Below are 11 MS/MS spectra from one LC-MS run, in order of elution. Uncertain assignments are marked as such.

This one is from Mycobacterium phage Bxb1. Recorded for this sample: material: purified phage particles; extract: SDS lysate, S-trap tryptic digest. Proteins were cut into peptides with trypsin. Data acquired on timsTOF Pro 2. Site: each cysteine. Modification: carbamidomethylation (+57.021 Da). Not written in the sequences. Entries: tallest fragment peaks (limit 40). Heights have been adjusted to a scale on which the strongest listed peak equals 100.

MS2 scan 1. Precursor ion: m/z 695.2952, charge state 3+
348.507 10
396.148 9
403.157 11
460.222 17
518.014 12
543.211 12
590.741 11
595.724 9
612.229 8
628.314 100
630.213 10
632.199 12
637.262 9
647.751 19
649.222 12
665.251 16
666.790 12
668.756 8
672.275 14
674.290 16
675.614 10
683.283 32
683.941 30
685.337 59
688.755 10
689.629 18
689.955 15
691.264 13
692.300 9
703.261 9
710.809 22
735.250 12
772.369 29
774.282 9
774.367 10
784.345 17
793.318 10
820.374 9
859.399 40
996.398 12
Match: SNDNSFSGGSNGTSSGPAGNGGR
Probability: 90%
Mass error: +2.4 ppm; Bonds covered: 7 of 22; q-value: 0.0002; Source protein: Glycine-rich domain-containing protein (33, Q9B088)
Marked peaks: 460.222 y5, 628.314 y7, 665.251 b6, 666.790 y16^2, 685.337 y8, 735.250 b7-NH3, 772.369 y9, 859.399 y10

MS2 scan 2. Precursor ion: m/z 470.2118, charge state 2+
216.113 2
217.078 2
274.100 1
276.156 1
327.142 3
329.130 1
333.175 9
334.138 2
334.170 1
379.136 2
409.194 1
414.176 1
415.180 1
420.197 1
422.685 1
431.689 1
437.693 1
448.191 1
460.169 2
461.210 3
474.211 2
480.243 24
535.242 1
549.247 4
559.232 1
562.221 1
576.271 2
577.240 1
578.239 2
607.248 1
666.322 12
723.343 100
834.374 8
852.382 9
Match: SEGWFGEK
Probability: 99%
Mass error: -4.6 ppm; Bonds covered: 6 of 7; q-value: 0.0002; Source protein: Capsid maturation protease (12, Q9B0A9)
Marked peaks: 217.078 b2, 274.100 b3, 276.156 y2, 333.175 y3, 334.138 int. FGE, 461.210 precursor-H2O^2, 480.243 y4, 607.248 b5, 666.322 y5, 723.343 y6, 834.374 y7-H2O, 852.382 y7

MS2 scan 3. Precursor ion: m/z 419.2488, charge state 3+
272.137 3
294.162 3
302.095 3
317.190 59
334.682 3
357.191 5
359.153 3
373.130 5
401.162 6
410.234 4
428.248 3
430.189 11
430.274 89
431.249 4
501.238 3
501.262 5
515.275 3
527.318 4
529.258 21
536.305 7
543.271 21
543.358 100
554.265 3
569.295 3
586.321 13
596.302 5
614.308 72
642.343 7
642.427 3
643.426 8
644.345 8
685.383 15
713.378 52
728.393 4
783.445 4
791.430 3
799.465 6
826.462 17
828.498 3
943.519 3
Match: ALKDDAVLIAAR
Probability: 99%
Mass error: -4.0 ppm; Bonds covered: 8 of 11; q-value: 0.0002; Source protein: Major tail protein (19, Q9B0A2)
Marked peaks: 272.137 b5^2, 302.095 int. DDA, 317.190 y3, 357.191 b7^2, 359.153 int. KDD, 401.162 int. DDAV, 410.234 b4-H2O, 428.248 b4, 430.189 int. KDDA, 430.274 y4, 515.275 a5, 536.305 y10^2, 543.271 b5, 543.358 y5, 596.302 b6-H2O, 614.308 b6, 642.427 y6, 685.383 a7, 713.378 b7, 826.462 b8, 828.498 y8, 943.519 y9

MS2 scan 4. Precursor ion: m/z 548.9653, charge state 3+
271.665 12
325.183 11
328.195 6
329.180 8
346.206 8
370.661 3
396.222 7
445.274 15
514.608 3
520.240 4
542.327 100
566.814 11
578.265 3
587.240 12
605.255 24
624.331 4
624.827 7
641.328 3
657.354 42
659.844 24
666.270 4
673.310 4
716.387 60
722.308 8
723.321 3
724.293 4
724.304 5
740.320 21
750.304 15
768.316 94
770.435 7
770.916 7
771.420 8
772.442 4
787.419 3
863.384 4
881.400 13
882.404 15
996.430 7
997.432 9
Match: NVLADSQLTIVCRR
Probability: 90%
Mass error: -2.2 ppm; Bonds covered: 4 of 13; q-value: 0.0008; Source protein: Minor tail protein (25, Q9B096)
Marked peaks: 566.814 y9^2, 624.331 y10^2, 659.844 y11^2, 716.387 y12^2, 787.419 y6-NH3

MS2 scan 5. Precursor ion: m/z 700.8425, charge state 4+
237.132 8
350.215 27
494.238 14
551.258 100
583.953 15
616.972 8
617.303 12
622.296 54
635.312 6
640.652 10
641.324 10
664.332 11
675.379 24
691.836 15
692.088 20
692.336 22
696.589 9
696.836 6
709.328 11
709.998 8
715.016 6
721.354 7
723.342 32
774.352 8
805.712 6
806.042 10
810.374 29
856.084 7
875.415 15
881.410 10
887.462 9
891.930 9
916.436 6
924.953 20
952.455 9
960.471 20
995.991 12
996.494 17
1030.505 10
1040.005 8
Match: VHIPVEPDMGNFRQEVAASTAGMSTR
Probability: 99%
Mass error: -0.8 ppm; Bonds covered: 13 of 25; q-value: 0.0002; Source protein: Tapemeasure protein (22, Q9B099)
Marked peaks: 237.132 b2, 350.215 b3, 494.238 y4, 551.258 y5, 583.953 b15^3, 616.972 b16^3, 617.303 b16^3 M+1, 622.296 y6, 640.652 b17^3, 664.332 b18^3, 675.379 b6, 696.589 precursor-NH3^4, 696.836 precursor-NH3^4 M+1, 709.328 y20^3, 723.342 y7, 810.374 y8, 875.415 b15^2, 881.410 y9, 887.462 b8, 891.930 y17^2, 916.436 b16-NH3^2, 924.953 b16^2, 952.455 y10, 960.471 b17^2, 995.991 b18^2, 996.494 b18^2 M+1, 1030.505 b19-H2O^2

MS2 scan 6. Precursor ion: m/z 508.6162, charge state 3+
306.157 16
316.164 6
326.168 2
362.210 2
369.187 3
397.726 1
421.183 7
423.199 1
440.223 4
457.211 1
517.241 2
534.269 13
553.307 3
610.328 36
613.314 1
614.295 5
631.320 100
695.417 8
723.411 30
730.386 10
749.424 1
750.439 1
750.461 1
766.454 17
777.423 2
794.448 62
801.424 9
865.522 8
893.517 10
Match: RPDAIGLAVPLDMR
Probability: 99%
Mass error: -1.4 ppm; Bonds covered: 10 of 13; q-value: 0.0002; Source protein: Portal protein (11, Q9B0B0)
Marked peaks: 306.157 y2, 316.164 y5^2, 326.168 int. PLD, 362.210 b7^2, 369.187 b3, 397.726 b8^2, 421.183 y3, 423.199 b4-NH3, 440.223 b4, 457.211 int. PLDM, 517.241 y4-NH3, 534.269 y4, 553.307 b5, 610.328 b6, 613.314 y5-H2O, 614.295 y5-NH3, 631.320 y5, 695.417 a7, 723.411 b7, 730.386 y6, 766.454 a8, 777.423 b8-NH3, 794.448 b8, 801.424 y7, 865.522 a9, 893.517 b9

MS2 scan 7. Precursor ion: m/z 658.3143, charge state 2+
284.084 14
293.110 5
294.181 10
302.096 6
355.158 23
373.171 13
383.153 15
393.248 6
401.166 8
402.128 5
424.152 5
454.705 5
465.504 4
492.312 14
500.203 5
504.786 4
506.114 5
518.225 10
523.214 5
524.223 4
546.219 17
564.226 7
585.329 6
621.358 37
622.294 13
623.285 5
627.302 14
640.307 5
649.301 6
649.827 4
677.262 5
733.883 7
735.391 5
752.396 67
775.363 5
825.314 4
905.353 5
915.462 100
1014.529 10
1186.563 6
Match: EGDVYMEVVFK
Probability: 99%
Mass error: -1.9 ppm; Bonds covered: 8 of 10; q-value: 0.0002; Source protein: Minor tail protein (25, Q9B096)
Marked peaks: 284.084 b3-H2O, 294.181 y2, 302.096 b3, 373.171 a4, 383.153 b4-H2O, 393.248 y3, 401.166 b4, 424.152 int. YME, 492.312 y4, 546.219 b5-H2O, 564.226 b5, 621.358 y5, 649.301 precursor-H2O^2, 677.262 b6-H2O, 752.396 y6, 905.353 b8-H2O, 915.462 y7, 1014.529 y8, 1186.563 y10

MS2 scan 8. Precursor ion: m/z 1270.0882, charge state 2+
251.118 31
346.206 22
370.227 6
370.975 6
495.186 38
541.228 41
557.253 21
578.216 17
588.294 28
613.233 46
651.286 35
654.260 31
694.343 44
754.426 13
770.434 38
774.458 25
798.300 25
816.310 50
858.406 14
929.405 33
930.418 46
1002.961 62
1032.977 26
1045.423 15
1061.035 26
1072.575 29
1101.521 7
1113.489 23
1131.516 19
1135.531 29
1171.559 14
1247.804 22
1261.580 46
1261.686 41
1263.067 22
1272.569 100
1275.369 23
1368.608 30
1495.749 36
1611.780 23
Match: DTMFTGYLDPVQAKDYFAEAEK
Probability: 90%
Mass error: -0.2 ppm; Bonds covered: 6 of 21; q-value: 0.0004; Source protein: Major capsid protein (14, Q9B0A7)
Marked peaks: 495.186 b4, 694.343 y6, 798.300 b7-H2O, 816.310 b7, 929.405 b8, 1171.559 y10, 1261.580 precursor-NH3^2, 1368.608 b12, 1495.749 y13

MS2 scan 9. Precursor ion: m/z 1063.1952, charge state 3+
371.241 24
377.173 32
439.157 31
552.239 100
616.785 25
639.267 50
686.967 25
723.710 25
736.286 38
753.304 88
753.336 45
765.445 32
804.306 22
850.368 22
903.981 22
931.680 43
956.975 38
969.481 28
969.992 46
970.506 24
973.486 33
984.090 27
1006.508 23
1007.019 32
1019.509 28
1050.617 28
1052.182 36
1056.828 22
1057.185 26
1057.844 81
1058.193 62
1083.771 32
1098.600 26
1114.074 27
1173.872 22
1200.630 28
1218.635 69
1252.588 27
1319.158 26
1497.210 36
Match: GHEDLSNPISTVPSLAGVHVGTWVEDIDSR
Probability: 60%
Marked peaks: 377.173 y3, 439.157 b4, 552.239 b5, 616.785 b12-H2O^2, 639.267 b6, 736.286 b7-NH3, 753.304 b7, 850.368 b8, 969.481 y18^2, 969.992 y18^2 M+1, 1057.185 precursor-H2O^3, 1218.635 b24-H2O^2, 1497.210 y28^2

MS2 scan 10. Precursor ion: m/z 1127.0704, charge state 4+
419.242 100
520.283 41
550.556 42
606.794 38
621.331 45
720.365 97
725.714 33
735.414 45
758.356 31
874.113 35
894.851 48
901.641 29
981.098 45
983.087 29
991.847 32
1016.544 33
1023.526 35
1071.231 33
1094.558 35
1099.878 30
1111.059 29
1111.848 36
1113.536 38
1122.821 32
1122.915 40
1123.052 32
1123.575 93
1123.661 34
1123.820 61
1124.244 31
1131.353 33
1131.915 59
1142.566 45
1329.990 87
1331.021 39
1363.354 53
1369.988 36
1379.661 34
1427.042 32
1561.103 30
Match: KWTHTLLDDTVEPVLNGSVDANGRPLFVESTYESLTTPFR
Probability: 60%
Marked peaks: 419.242 y3, 520.283 y4, 621.331 y5, 720.365 b12^2, 1111.059 b20^2, 1113.536 y9, 1122.821 precursor-NH3^4

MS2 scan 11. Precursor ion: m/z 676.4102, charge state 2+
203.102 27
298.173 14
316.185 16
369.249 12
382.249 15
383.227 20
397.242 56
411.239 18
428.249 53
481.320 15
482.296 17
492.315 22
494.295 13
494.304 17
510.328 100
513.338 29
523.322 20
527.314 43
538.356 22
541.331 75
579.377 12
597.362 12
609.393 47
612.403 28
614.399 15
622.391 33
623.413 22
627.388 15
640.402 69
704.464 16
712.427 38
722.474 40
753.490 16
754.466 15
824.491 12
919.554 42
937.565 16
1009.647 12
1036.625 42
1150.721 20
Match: SGLGILVPTVVLPS
Probability: 90%
Mass error: -4.7 ppm; Bonds covered: 6 of 13; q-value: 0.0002; Source protein: Head-to-tail adaptor (15, Q9B0A6)
Marked peaks: 203.102 y2, 298.173 y3-H2O, 316.185 y3, 397.242 y4-H2O, 428.249 b5, 510.328 int. PTVVL, 513.338 a6, 523.322 b6-H2O, 541.331 b6, 597.362 y6-H2O, 612.403 a7, 622.391 b7-H2O, 640.402 b7, 712.427 y7, 919.554 b10-H2O, 937.565 b10, 1036.625 b11